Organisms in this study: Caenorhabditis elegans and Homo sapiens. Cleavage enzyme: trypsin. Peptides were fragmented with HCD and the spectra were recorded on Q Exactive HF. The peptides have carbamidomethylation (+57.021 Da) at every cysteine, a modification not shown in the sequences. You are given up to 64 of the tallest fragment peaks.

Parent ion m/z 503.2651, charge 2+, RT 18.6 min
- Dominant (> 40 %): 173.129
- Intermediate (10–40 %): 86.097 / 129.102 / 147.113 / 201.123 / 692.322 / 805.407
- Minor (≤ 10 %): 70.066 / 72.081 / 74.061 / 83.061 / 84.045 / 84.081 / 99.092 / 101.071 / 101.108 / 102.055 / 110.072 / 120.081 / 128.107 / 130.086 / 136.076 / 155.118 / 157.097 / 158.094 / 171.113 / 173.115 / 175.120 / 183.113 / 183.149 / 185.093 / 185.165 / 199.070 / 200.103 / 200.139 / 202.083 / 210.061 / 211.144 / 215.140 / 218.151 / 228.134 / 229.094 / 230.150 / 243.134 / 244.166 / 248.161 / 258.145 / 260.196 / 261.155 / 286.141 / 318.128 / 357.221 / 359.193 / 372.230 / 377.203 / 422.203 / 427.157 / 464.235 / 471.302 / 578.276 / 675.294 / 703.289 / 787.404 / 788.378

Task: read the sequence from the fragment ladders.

The neutral mass is 1004.516 Da for the 2+ precursor at m/z 503.2651.

Start at 19.018 (water plus a proton) and follow the y series from the C-terminus:
y1 147.113: +128.095 = K
y2 248.161: +101.048 = T
y3 377.203: +129.042 = E
y4 464.235: +87.032 = S
y5 578.276: +114.041 = N
y6 692.322: +114.046 = N
y7 805.407: +113.085 = L/I
Remaining mass between the last y ion and MH+: 200.12 = possibly L/I + S, or T + V

So far the sequence reads (200.12 Da)LNNSETK, with masses in place of the unread parts. L = Leu or Ile.

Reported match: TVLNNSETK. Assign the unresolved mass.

200.12 Da is TV, whose residues add up to 200.116.
The peptide's calculated mass is 1004.514 Da.

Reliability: high, 99%
Labelled peaks: 147.113 y1 | 248.161 y2 | 377.203 y3 | 464.235 y4 | 578.276 y5 | 692.322 y6 | 805.407 y7 | 201.123 b2 | 129.102 y1-18 | 130.086 y1-17 | 230.150 y2-18 | 359.193 y3-18 | 675.294 y6-17 | 788.378 y7-17 | 183.113 b2-18 | 74.061 a1 | 173.129 a2 | 200.139 LN-28 internal | 202.083 NS internal | 228.134 LN internal | 229.094 NN internal | 318.128 SET internal | 72.081 imm. V | 84.045 imm. E-18 | 84.081 imm. K-17 | 86.097 imm. L/I | 101.108 imm. K | 102.055 imm. E